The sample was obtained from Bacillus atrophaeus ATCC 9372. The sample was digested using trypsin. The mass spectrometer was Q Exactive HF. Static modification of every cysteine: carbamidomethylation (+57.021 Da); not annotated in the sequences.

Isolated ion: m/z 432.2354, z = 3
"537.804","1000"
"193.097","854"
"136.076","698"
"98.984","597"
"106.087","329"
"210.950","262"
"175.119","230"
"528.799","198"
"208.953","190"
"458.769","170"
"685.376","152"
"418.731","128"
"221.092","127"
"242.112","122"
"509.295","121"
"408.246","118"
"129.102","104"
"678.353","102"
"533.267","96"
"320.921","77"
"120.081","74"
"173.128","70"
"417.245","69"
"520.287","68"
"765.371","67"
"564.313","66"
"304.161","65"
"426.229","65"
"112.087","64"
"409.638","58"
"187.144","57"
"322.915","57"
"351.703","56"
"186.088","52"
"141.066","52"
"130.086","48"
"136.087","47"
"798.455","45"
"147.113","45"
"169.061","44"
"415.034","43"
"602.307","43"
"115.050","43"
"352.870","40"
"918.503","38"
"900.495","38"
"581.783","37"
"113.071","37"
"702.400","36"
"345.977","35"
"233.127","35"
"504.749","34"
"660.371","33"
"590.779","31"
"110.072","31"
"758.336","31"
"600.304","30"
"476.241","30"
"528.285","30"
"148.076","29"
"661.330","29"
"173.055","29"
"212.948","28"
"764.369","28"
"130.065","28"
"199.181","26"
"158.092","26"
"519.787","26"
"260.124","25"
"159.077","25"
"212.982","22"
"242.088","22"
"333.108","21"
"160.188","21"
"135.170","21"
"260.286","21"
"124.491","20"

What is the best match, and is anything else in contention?
- GYGTTLGNSLRR [0.99]

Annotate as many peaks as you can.
112.087 -> immonium R-NH3; 136.076 -> immonium Y; 141.066 -> int GT-H2O; 158.092 -> y1-NH3; 159.077 -> int GT; 175.119 -> y1; 193.097 -> a2; 221.092 -> b2; 242.112 -> int GTT-H2O; 260.124 -> int GTT; 351.703 -> y6(2+); 408.246 -> y7(2+); 426.229 -> precursor-H2O(3+); 458.769 -> y8(2+); 509.295 -> y9(2+); 528.799 -> y10-H2O(2+); 537.804 -> y10(2+); 685.376 -> y6-NH3; 702.400 -> y6; 798.455 -> y7-NH3

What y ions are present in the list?
y1, y6, y7, y8, y9 and y10.

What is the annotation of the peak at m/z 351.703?
The signal at m/z 351.703 corresponds to y6(2+), namely the last 6 residues (GNSLRR), charge 2+.

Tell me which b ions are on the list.
b2.

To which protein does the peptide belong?
DNA-directed RNA polymerase subunit alpha (rpoA, A0ABM5M3N7), residues 31 to 42.